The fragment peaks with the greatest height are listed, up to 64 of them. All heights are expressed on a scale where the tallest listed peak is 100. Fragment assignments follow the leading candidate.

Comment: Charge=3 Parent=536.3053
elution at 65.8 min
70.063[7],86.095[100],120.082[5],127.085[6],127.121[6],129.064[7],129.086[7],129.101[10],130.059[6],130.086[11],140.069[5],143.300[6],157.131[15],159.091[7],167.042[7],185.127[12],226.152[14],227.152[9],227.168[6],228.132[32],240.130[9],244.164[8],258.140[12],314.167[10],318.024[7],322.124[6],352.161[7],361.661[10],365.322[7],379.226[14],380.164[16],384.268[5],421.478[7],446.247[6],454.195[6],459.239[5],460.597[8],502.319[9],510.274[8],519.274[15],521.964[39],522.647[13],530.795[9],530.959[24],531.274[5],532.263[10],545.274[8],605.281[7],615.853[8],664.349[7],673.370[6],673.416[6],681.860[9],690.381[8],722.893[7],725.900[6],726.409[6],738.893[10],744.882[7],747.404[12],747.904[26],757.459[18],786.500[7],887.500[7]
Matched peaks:
  502.32 y4
  673.42 y5
  786.50 y6
  690.38 y11^2
  747.40 y12^2
  228.13 b2
  361.66 b6^2
  129.10 y1-H2O
  130.09 y1-NH3
  258.14 y2-H2O
  681.86 y11-NH3^2
  738.89 y12-NH3^2
  352.16 internal HDV
  380.16 internal NQH
  86.10 imm L/I
Candidate: LNNQHDVLK[+43.0058]LLEK
Est. probability: 90%
Chemical formula: C70H119N21O22 | Error: +6.3 ppm | Backbone bonds with an ion: 6 of 12 | Protein: Ankyrin repeat domain-containing protein 2 (L484_013768, W9QLS3) | Position in protein: 414-426 | Neutral mass: 1605.894 Da | Order taken from the database: N3-D6, L10-K13

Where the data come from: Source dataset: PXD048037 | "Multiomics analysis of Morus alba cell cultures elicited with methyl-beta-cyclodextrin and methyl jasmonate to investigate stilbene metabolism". Source organism: Morus alba. Sample details: material: suspension culture cells; extract: total protein, phenol extraction, tryptic digest. Enzyme: trypsin. Instrument and fragmentation method: 6550 iFunnel Q-TOF LC/MS, CID.